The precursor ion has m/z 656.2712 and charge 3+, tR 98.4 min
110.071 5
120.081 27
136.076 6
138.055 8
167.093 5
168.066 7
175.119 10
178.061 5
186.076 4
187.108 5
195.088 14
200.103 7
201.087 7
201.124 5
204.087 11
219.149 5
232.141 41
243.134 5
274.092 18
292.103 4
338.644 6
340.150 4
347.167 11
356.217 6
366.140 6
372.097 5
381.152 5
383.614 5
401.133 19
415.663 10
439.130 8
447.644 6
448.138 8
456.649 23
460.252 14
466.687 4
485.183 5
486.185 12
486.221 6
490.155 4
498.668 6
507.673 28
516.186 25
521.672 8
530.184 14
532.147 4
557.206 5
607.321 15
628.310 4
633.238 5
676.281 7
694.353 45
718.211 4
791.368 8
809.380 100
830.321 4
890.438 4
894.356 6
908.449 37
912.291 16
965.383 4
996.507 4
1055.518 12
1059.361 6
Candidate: GHGEDHC(+47.98)QFVDSFLDGR
Match confidence: 85%
PTMs: trioxidation on C7
Theoretical neutral mass: 1965.7912 Da
Error: +0.3 ppm
Matched intensity: 61%
Bond coverage: 12 of 16
Measured neutral mass: 1965.792 Da
What each peak is:
110.071 5 imm(H)
120.081 27 imm(F)
136.076 6 unknown
138.055 8 unknown
167.093 5 a2
168.066 7 unknown
175.119 10 y1
178.061 5 unknown
186.076 4 unknown
187.108 5 unknown
195.088 14 b2
200.103 7 unknown
201.087 7 unknown
201.124 5 unknown
204.087 11 unknown
219.149 5 unknown
232.141 41 y2
243.134 5 unknown
274.092 18 unknown
292.103 4 unknown
338.644 6 unknown
340.150 4 unknown
347.167 11 y3
356.217 6 unknown
366.140 6 unknown
372.097 5 unknown
381.152 5 b4
383.614 5 b7-H2O++
401.133 19 unknown
415.663 10 unknown
439.130 8 unknown
447.644 6 b8-H2O++
448.138 8 b8-NH3++
456.649 23 b8++
460.252 14 y4
466.687 4 unknown
485.183 5 unknown
486.185 12 unknown
486.221 6 unknown
490.155 4 unknown
498.668 6 unknown
507.673 28 unknown
516.186 25 unknown
521.672 8 b9-NH3++
530.184 14 b9++
532.147 4 int. DHC(+47.98)Q
557.206 5 unknown
607.321 15 y5
628.310 4 unknown
633.238 5 b6
676.281 7 unknown
694.353 45 y6
718.211 4 unknown
791.368 8 y7-H2O
809.380 100 y7
830.321 4 unknown
890.438 4 y8-H2O
894.356 6 unknown
908.449 37 y8
912.291 16 b8
965.383 4 unknown
996.507 4 unknown
1055.518 12 y9
1059.361 6 b9

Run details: Sampled organism(s): Homo sapiens. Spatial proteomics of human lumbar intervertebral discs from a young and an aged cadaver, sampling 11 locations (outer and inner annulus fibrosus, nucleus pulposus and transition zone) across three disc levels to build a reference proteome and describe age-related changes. Conditions of this sample: material: intervertebral disc; extract: 4M guanidine hydrochloride extract, tryptic peptides; fraction: high pH reversed-phase fraction 2. Digested with trypsin. Acquisition: HCD on Orbitrap Fusion Lumos.